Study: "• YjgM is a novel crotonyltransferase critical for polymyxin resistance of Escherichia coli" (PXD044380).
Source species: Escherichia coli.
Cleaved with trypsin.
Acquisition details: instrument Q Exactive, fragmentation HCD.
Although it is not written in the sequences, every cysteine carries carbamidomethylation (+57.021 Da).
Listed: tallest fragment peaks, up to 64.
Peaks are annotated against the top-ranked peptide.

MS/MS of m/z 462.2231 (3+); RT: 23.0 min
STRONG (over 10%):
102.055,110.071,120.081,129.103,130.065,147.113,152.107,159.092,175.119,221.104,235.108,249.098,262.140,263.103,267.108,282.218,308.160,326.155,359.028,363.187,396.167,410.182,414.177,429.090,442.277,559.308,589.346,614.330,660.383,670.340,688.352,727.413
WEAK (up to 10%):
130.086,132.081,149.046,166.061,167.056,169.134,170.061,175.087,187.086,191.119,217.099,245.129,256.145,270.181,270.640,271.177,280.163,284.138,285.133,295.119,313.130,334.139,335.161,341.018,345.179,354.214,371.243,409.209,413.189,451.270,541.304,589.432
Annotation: y1 at 147.113, y2 at 262.140, y3 at 363.187, y4 at 559.308, y5 at 688.352, b2 at 267.108, b3 at 414.177, y1-H2O at 129.103, y1-NH3 at 130.086, y3-H2O at 345.179, y5-H2O at 670.340, b2-H2O at 249.098, b3-H2O at 396.167, a1 at 102.055, Imm-H at 110.071, Imm-F at 120.081, Imm-W at 159.092
Peptide candidates:
1) EHFPWEK[Crotonyl]TDK (very strong)
Modifications: crotonylation on K7
Calculated mass: 1383.6459 Da
Matched intensity: 36%
Bond coverage: 7 of 9
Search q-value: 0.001
Source protein: S-adenosylmethionine synthase (metK, P0A819)
Position in protein: 364-373
Residues whose order the peaks leave open: E1-H2, P4-W5